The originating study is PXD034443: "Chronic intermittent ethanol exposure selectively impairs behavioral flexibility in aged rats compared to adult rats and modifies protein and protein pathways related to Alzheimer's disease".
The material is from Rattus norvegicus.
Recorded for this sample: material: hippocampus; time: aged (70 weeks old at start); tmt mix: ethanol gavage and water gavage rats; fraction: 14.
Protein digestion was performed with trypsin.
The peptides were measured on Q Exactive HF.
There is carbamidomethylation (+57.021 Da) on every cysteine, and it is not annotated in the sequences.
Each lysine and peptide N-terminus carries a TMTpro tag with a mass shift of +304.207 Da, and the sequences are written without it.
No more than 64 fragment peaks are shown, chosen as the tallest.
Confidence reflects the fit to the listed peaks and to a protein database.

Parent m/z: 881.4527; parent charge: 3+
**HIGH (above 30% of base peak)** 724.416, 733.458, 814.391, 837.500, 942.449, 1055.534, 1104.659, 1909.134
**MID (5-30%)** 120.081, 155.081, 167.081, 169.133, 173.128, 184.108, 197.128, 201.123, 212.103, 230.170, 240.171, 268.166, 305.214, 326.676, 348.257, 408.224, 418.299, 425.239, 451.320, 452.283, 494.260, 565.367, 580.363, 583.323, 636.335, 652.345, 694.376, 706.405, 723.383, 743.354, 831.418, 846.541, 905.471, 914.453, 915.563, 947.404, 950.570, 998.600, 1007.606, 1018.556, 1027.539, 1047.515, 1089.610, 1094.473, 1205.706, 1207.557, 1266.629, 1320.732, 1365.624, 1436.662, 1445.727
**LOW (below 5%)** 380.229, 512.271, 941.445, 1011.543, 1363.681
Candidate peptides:
1. LFPALCTVAGTIFSCTNYFR (confidence 0.90)
Mods: only the fixed ones
Molecular formula: C115[13C]7H185N27[15N]2O32S2
Error: +0.2 ppm
Share of listed intensity explained: 19%
Bond coverage: 9 of 19
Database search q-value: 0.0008
Organism: Rattus norvegicus
Order not fixed by the main ion series: P3-A4, C6-V8, G10-T11, S14-R20
Peak labels:
mz,ion
120.081,imm(F)
305.214,intact tag
418.299,b1+
565.367,b2+
733.458,b4+
846.541,b5+
947.404,y7+
1089.610,b7-H2O+
1094.473,y8+
1207.557,y9+
1365.624,y11+
1436.662,y12+